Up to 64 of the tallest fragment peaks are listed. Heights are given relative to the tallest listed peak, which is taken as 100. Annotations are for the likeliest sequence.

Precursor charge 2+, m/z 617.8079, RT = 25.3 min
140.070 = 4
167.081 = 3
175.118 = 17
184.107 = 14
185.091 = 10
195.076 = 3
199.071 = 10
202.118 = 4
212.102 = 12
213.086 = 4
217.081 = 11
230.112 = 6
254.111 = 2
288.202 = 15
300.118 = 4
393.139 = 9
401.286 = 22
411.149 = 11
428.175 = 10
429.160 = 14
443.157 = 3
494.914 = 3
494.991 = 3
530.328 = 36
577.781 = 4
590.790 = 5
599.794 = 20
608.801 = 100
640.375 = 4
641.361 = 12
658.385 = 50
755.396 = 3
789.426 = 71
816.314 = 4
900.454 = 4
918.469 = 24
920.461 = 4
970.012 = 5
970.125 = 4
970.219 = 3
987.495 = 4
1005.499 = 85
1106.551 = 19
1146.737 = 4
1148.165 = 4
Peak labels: 175.12: y1, 288.20: y2, 401.29: y3, 530.33: y4, 658.39: y5, 789.43: y6, 918.47: y7, 1005.50: y8, 1106.55: y9, 230.11: b2, 640.38: y5-18, 641.36: y5-17, 900.45: y7-18, 987.50: y8-18, 212.10: b2-18, 213.09: b2-17, 300.12: b3-17, 428.18: b4-18, 429.16: b4-17, 816.31: b7-18, 202.12: a2, 608.80: precursor-18^2+, 199.07: int. SE-18, 217.08: int. SE
Proposed sequence: QTSEMQELLR
Confidence: 0.99
Runners-up: -
Modified residues: none; Elemental formula: C50H87N15O19S; Theoretical neutral mass: 1233.6023 Da; Error: -0.9 ppm; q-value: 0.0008; From protein: Ubiquitin carboxyl-terminal hydrolase family protein (SS50377_16782, V6LHG1); Taxon: Spironucleus salmonicida; Precursor neutral mass: 1233.601 Da; Order taken from the database: none

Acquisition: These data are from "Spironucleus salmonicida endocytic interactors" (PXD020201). This sample is of Spironucleus salmonicida origin. Proteolysis was carried out with trypsin. The instrument in this experiment was Orbitrap Fusion Lumos.